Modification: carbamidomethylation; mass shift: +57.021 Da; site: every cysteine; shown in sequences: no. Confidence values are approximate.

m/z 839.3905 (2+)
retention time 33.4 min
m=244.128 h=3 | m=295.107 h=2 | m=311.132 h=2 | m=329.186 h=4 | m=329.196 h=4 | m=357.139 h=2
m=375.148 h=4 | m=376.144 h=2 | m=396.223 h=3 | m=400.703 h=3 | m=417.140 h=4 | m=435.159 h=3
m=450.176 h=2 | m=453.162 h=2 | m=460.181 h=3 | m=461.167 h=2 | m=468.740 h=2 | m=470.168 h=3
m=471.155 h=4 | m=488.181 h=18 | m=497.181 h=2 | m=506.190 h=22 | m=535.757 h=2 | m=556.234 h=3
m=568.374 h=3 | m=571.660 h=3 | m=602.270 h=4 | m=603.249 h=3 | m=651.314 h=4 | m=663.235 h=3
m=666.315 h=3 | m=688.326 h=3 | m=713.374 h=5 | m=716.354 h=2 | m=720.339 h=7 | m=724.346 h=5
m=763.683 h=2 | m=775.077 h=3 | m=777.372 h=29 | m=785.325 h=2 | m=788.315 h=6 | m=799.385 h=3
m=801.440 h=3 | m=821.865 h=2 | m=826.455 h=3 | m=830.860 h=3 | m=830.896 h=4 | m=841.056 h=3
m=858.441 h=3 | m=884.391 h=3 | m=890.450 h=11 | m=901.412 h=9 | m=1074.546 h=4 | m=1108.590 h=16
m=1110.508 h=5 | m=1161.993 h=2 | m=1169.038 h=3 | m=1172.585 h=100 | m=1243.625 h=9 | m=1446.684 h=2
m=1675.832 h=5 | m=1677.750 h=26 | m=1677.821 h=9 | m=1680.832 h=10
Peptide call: TMDSAPGQLGPM(ox)FGPR (very likely, 90%)
PTMs: oxidation on M12
Precursor error: +0.8 ppm
Share of listed intensity explained: 60%
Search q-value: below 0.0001
Species: Caulobacter vibrioides
Labelled peaks:
329.196  y(3)
720.339  y(6)
777.372  y(7)
890.450  y(8)
1172.585  y(11)
1243.625  y(12)
435.159  b(4)
506.190  b(5)
603.249  b(6)
788.315  b(8)
901.412  b(9)
713.374  y(7)-CH4SO
826.455  y(8)-CH4SO
1108.590  y(11)-CH4SO
417.140  b(4)-H2O
488.181  b(5)-H2O
884.391  b(9)-NH3
396.223  int(PGQL)

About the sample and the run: The specimen is from Caulobacter vibrioides NA1000. Digestion was done with trypsin. These spectra were measured on timsTOF Pro.